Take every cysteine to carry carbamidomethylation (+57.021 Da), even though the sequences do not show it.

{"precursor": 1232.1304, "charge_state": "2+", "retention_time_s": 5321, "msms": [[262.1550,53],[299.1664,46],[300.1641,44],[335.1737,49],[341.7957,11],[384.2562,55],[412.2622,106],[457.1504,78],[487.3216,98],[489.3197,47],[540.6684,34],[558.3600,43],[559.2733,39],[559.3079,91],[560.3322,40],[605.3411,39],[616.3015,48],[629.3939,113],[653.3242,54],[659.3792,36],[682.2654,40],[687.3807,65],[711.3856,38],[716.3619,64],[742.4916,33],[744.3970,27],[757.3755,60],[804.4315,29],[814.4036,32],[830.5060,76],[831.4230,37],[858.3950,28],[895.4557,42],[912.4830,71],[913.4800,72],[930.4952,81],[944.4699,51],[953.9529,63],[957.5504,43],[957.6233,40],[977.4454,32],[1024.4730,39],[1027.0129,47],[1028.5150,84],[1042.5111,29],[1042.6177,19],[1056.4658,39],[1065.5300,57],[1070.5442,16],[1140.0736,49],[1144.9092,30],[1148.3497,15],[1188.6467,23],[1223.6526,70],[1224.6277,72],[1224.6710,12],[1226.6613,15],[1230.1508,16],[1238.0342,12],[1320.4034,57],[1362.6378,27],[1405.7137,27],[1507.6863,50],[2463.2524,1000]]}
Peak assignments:
y4	487.32
y5 +A	558.36
y6 +A	629.39
y7 +L	742.49
y9 +QS	957.55
y12 +SGS	1188.65
y22^2	1140.07
b3 +ALN	299.17
b4 +L	412.26
b6 +FQ	687.38
b7 +G	744.40
b8 +S	831.42
b9 +V	930.50
b13	1362.64
y19-17^2	944.47
b8-17	814.40
b9-18	912.48
b9-17	913.48
b10-17	1042.51
a4	384.26
a6	659.38
parent	2463.25
ID: ALNLFQGSVEDTSGSQSLAALLNK - very high
Modifications: none | Share of listed intensity explained: 54% | Bond coverage: 14 of 23 | From protein: DNA mismatch repair protein Msh2 (MSH2, Q3MHE4) | Position in protein: 309-332 | Precursor neutral mass: 2462.246 Da | Residues the ladder does not order: A1-L2, F5-Q6, E10-T12, G14-S15, Q16-S17, L21-K24

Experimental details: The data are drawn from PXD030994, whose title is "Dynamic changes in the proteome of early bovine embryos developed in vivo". The specimen is from Bos taurus. Recorded for this sample: strain: Holstein (donor dams); material: pooled embryos; setting: developed in vivo; time: blastocyst. Proteins were proteolysed with trypsin. Note that the instrument was timsTOF Pro.